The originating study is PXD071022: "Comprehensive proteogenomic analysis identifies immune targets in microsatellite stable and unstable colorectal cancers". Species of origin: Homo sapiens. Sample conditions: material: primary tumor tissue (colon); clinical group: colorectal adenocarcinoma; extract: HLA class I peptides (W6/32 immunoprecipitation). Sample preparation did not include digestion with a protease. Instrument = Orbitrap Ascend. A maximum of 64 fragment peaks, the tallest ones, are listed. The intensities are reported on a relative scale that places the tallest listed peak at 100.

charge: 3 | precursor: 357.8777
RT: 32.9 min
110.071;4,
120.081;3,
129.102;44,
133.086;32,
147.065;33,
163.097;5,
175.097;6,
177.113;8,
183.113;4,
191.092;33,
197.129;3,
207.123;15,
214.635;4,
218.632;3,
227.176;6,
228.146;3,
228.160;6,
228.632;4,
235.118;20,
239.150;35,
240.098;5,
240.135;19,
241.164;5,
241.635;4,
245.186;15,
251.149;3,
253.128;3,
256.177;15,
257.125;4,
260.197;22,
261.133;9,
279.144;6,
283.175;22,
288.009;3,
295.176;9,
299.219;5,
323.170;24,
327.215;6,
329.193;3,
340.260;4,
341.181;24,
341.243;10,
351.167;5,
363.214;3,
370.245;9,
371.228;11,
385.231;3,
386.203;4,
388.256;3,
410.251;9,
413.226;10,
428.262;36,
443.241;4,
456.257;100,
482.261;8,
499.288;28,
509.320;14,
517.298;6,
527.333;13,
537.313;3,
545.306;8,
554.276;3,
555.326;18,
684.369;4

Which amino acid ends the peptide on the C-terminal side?
Residue: leucine or isoleucine (L/I).

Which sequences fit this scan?
VRAEVEQKL (0.99)

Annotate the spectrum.
- 120.08: b2-NH3++
- 228.63: b4++
- 239.15: b2-NH3
- 256.18: b2
- 260.20: y2
- 299.22: a3
- 327.22: b3
- 370.25: y3-H2O
- 371.23: y3-NH3
- 386.20: int(EQK)
- 388.26: y3
- 428.26: a4
- 456.26: b4
- 499.29: y4-H2O
- 517.30: y4
- 527.33: a5
- 537.31: b5-H2O
- 555.33: b5
- 684.37: b6

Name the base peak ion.
The signal at m/z 456.257 corresponds to b4, namely the first 4 residues (VRAE), charge 1+.

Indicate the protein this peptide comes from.
Cell division cycle and apoptosis regulator protein 1 (CCAR1, Q8IX12), residues 1047 to 1055.